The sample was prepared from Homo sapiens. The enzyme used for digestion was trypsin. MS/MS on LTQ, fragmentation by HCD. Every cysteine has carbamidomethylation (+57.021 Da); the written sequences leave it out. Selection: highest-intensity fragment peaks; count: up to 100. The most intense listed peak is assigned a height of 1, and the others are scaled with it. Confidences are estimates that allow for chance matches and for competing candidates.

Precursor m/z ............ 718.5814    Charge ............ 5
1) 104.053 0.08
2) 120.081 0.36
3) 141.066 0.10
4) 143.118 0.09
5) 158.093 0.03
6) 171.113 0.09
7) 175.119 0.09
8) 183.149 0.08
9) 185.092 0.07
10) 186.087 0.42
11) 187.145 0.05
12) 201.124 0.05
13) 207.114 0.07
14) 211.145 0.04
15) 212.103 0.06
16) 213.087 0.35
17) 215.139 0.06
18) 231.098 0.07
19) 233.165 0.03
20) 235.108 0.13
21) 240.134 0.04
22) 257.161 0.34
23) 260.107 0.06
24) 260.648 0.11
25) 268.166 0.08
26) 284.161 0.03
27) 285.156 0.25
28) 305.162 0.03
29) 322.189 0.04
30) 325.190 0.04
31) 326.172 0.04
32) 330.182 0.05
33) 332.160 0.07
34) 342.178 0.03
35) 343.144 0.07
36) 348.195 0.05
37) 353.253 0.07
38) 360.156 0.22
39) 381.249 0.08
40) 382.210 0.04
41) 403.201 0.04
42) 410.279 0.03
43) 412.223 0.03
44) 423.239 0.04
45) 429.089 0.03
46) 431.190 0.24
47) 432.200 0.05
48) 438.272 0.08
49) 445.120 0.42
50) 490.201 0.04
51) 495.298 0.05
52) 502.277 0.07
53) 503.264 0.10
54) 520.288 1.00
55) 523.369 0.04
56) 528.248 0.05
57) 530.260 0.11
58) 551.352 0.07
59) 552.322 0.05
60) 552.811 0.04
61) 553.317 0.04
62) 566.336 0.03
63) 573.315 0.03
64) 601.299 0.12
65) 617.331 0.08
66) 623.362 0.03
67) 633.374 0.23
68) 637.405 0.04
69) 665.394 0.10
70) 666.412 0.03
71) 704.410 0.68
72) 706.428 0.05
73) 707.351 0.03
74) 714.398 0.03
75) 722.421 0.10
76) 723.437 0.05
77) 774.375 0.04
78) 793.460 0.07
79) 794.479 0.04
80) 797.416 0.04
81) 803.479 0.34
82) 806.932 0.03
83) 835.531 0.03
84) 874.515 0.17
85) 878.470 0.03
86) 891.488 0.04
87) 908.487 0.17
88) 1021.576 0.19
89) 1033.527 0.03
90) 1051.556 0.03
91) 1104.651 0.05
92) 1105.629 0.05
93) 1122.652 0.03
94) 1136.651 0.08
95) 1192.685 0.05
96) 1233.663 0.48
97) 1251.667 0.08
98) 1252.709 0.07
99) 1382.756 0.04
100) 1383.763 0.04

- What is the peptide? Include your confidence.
  GGAVPIGIGIGNADITEMQTISFIPDFAVAIPTFR, 0.99

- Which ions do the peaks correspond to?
  175.119 is y(1), 322.189 is y(2), 423.239 is y(3), 520.288 is y(4), 260.648 is y(4)++, 633.374 is y(5), 704.410 is y(6), 803.479 is y(7), 874.515 is y(8), 1021.576 is y(9), 1233.663 is y(11), 617.331 is y(11)++, 186.087 is b(3), 285.156 is b(4), 382.210 is b(5), 495.298 is b(6), 552.322 is b(7), 665.394 is b(8), 722.421 is b(9), 305.162 is y(2)-NH3, 502.277 is y(4)-H2O, 503.264 is y(4)-NH3, 158.093 is a(3), 257.161 is a(4), 637.405 is a(8), 143.118 is int AV-CO, 171.113 is int AV, 183.149 is int PI-CO, 185.092 is int PD-CO, 187.145 is int IT-CO, 201.124 is int IS, 207.114 is int SF-CO, 211.145 is int PI, 213.087 is int PD, 215.139 is int IT, 231.098 is int TE, 235.108 is int SF, 260.107 is int MQ, 268.166 is int AVP, 325.190 is int GAVP, 326.172 is int IPD, 330.182 is int ISF-H2O, 342.178 is int GIGN, 348.195 is int ISF, 360.156 is int PDF, 381.249 is int AVPI, 431.190 is int PDFA, 438.272 is int PIGIG, 490.201 is int TEMQ, 530.260 is int PDFAV, 551.352 is int PIGIGI, 601.299 is int PDFAVA, 104.053 is imm. M, 120.081 is imm. F, 432.200 is int PDFA iso1, 723.437 is b(9) iso1

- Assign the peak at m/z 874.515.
  It is y(8) at m/z 874.515: the last 8 residues (AVAIPTFR), charge 1+.

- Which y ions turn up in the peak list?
  y1, y2, y3, y4, y5, y6, y7, y8, y9 and y11.

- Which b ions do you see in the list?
  b3, b4, b5, b6, b7, b8 and b9.

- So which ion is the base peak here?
  That's y(4) at m/z 520.288, in other words the last 4 residues (PTFR), charge 1+.